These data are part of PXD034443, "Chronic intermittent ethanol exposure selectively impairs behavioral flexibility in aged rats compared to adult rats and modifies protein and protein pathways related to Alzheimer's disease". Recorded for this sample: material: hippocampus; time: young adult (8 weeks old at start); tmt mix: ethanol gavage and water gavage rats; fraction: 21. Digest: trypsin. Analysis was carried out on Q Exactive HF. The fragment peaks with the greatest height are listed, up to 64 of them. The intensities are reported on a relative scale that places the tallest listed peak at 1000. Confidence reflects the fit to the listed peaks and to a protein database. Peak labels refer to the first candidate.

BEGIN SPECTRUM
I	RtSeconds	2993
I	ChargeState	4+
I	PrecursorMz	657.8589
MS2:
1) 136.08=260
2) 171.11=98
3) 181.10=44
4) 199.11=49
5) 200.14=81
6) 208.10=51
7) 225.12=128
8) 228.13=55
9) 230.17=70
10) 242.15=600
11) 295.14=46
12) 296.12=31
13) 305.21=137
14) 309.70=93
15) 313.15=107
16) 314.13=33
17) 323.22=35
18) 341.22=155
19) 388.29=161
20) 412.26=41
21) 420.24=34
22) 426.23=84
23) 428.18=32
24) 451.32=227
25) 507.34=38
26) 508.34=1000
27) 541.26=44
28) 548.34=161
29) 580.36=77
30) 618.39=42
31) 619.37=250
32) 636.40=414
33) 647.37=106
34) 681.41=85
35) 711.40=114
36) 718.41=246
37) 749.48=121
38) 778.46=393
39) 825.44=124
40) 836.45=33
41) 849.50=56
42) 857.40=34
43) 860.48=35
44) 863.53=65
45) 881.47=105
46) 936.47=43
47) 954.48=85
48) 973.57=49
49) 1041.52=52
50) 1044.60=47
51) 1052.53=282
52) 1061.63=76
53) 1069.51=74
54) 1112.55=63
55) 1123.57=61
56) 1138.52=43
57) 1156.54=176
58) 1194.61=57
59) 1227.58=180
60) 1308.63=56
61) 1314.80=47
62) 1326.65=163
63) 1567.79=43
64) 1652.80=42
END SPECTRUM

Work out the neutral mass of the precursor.
Mass (neutral) 2627.406 Da, computed as (m/z − 1.00728) × 4.

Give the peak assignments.
451.32 [y1+ +K[TMTpro]], 508.34 [y2+ +G], 636.40 [y3+ +Q], 749.48 [y4+ +L], 863.53 [y5+ +N], 1061.63 [y7+ +PT], 242.15 [b2+ +LQ], 341.22 [b3+ +V], 412.26 [b4+ +A], 857.40 [b8+], 1567.79 [b11+ +YK[TMTpro]D], 618.39 [y3-H2O+], 619.37 [y3-NH3+], 1044.60 [y7-NH3+], 225.12 [b2-NH3+], 1052.53 [b16-NH3++], 171.11 [int(VA)], 181.10 [int(PT-H2O)], 199.11 [int(PT)], 200.14 [int(QV-CO)], 228.13 [int(QV)], 295.14 [int(PTN-H2O)], 296.12 [int(DPT-H2O)], 313.15 [int(PTN)], 314.13 [int(DPT)], 426.23 [int(PTNL)], 428.18 [int(DPTN)], 548.34 [int(K[TMTpro]D)], 711.40 [int(YK[TMTpro]D)], 825.44 [int(NYK[TMTpro]D)], 136.08 [imm(Y)], 305.21 [cleaved tag]

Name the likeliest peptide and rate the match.
LQVASDENYK[TMTpro]DPTNLQGK[TMTpro] (99%)

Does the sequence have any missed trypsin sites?
n = 1; after K10.

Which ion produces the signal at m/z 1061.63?
The signal at m/z 1061.63 corresponds to y7+, namely the last 7 residues (PTNLQGK), charge 1+.

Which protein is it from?
Spectrin alpha chain, non-erythrocytic 1 (Sptan1, P16086), residues 64 to 81; it is shared, with other genes numbering 2.

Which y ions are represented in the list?
y1, y2, y3, y4, y5 and y7.